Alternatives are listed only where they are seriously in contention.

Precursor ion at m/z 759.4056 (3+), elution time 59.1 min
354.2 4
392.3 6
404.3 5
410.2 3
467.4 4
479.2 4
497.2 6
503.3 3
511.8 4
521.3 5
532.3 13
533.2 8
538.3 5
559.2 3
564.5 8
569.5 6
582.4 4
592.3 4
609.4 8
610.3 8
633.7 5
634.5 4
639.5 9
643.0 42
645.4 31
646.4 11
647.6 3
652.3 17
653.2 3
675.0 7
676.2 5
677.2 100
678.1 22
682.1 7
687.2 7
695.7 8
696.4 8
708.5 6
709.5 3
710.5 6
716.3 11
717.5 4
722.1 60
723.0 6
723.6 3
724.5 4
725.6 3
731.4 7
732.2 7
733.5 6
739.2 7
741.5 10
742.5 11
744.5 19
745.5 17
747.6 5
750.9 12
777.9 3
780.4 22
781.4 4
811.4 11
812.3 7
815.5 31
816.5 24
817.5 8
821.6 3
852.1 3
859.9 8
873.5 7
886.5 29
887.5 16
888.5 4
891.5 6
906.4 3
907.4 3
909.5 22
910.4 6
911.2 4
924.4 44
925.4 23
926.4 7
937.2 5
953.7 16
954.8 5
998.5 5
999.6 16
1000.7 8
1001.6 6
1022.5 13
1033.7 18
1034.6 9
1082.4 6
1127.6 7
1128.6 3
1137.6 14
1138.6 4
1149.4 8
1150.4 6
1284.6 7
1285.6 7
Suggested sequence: IPC(cam)STYSDPQKLAAVIQQTR, probability 0.99
Modifications: carbamidomethylation on C3
Formula: C98H162N28O32S
Mass error: +14.0 ppm
Cleavages seen: 12 of 19
Observed mass: 2275.195 Da
Order not fixed by the main ion series: S4-D8, P9-Q10, Q18-R20
Assigned peaks: 404.3 (y3), 532.3 (y4), 564.5 (y10^2), 639.5 (b11^2), 645.4 (y5), 646.4 (y5+i), 677.2 (y12^2), 722.1 (y19^3), 731.4 (b13^2), 744.5 (y6), 815.5 (y7), 886.5 (y8), 887.5 (y8+i), 906.4 (b8-H2O), 924.4 (b8), 925.4 (b8+i), 953.7 (y17^2), 999.6 (y9), 1000.7 (y9+i), 1033.7 (y18^2), 1149.4 (b10), 1150.4 (b10+i)

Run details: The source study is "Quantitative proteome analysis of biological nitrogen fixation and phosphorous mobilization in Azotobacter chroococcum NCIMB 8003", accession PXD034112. Cells washed in phosphate buffer, sonicated, proteins precipitated with 2D Clean-Up kit, resuspended in urea buffer; label-free LC-MS/MS on Orbitrap Fusion. Sample details: organism: Azotobacter chroococcum; strain: NCIMB 8003; material: cells. The protease used was trypsin. Mass spectrometer Orbitrap Fusion, fragmentation CID. MS2 resolution: low (0.5 m/z tolerance).